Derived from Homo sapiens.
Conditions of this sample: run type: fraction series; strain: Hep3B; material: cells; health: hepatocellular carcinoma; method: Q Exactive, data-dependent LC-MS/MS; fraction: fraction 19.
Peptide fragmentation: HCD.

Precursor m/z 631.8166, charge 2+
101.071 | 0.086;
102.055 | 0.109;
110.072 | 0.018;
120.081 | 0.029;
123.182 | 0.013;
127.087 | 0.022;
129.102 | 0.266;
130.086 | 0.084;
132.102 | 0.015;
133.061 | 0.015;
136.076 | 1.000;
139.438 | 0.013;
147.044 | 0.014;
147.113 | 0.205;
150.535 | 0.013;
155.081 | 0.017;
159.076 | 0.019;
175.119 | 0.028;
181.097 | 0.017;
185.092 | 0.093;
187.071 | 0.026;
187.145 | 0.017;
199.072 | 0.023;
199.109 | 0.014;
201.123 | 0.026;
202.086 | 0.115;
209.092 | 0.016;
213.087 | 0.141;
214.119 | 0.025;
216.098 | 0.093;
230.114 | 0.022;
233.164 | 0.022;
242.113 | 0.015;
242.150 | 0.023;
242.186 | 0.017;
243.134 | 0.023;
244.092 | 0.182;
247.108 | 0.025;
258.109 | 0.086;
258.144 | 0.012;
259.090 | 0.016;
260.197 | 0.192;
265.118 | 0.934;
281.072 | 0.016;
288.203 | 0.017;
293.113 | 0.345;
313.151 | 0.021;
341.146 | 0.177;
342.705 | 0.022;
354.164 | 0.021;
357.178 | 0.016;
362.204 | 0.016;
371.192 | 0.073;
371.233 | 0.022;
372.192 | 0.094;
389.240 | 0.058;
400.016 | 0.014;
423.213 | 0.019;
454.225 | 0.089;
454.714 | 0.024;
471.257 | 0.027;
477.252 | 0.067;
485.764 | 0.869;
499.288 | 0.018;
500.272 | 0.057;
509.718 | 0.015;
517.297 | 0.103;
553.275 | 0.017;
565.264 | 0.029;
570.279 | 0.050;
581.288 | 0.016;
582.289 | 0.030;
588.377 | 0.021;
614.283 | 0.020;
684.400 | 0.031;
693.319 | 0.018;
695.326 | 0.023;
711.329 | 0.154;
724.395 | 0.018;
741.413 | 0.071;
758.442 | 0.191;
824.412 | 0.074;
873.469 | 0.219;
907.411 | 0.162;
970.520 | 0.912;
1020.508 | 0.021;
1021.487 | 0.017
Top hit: YEPDQLQELK
Match probability: 0.99
Modified residues: none
Molecular formula: C56H87N13O20
Calculated mass: 1261.6190 Da
Mass error: -0.3 ppm
Cleavages seen: 7 of 9
Source protein: Constitutive coactivator of PPAR-gamma-like protein 1 (FAM120A, Q9NZB2)
Protein positions: 749-758
Protein's organism: Homo sapiens
Observed mass: 1261.619 Da
Order not fixed by the main ion series: Y1-E2, Q5-L6
Identified fragments: {"Imm-Q": 101.071, "Imm-E": 102.055, "y1-H2O": 129.102, "y1-NH3": 130.086, "Imm-Y": 136.076, "y1": 147.113, "internal PD-CO": 185.092, "internal PD": 213.087, "internal DQ-CO": 216.098, "internal QE-CO": 230.114, "internal QL": 242.150, "y2-H2O": 242.186, "internal EL": 243.134, "internal DQ": 244.092, "internal QE": 258.109, "y2": 260.197, "a2": 265.118, "b2": 293.113, "internal PDQ": 341.146, "internal DQL": 357.178, "internal LQE": 371.192, "y3-H2O": 371.233, "y3": 389.240, "y8-NH3^2": 477.252, "y8^2": 485.764, "y4-H2O": 499.288, "y4-NH3": 500.272, "y4": 517.297, "internal PDQLQ": 582.289, "internal PDQLQE": 711.329, "y6-NH3": 741.413, "y6": 758.442, "y7": 873.469, "y8": 970.520}